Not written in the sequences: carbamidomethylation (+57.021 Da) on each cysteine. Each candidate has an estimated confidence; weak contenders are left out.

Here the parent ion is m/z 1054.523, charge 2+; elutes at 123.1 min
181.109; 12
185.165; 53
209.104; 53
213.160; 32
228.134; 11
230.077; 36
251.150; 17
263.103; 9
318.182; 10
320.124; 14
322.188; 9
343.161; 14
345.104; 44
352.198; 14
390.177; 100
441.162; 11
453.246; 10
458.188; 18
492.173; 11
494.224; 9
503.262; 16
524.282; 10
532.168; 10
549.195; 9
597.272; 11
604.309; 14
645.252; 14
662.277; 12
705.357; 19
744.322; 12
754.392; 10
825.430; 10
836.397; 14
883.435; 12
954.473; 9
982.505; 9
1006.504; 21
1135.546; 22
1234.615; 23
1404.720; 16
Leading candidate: VLNDDFGLVEGLMTTIHAY (very strong, 99%)
PTMs: none
Molecular formula: C95H146N22O30S
Theoretical neutral mass: 2107.0296 Da
Intensity explained: 82%
Bond coverage: 10 of 18
Termini: one end was not made by the enzyme
Fragment ions: 181.109: int(HA-CO), 185.165: a2, 209.104: int(HA), 213.160: b2, 228.134: int(LN), 230.077: int(ND), 251.150: int(IH), 263.103: int(DF), 318.182: int(FGL), 320.124: int(DFG), 322.188: int(IHA), 343.161: int(LND), 345.104: int(NDD), 352.198: int(TIH), 390.177: y3, 453.246: int(TTIH), 458.188: int(LNDD), 492.173: int(NDDF), 503.262: y4, 604.309: y5, 705.357: y6, 744.322: b7-NH3, 836.397: y7, 1006.504: y9, 1135.546: y10, 1234.615: y11, 1404.720: y13

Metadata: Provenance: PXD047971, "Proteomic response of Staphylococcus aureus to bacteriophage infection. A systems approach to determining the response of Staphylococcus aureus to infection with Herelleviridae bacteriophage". organism=Staphylococcus aureus. Experimental condition: strain: SA191REV (sequence type 239); material: cells; medium: LB. The proteins were cleaved with trypsin. Instrument: Q Exactive HF.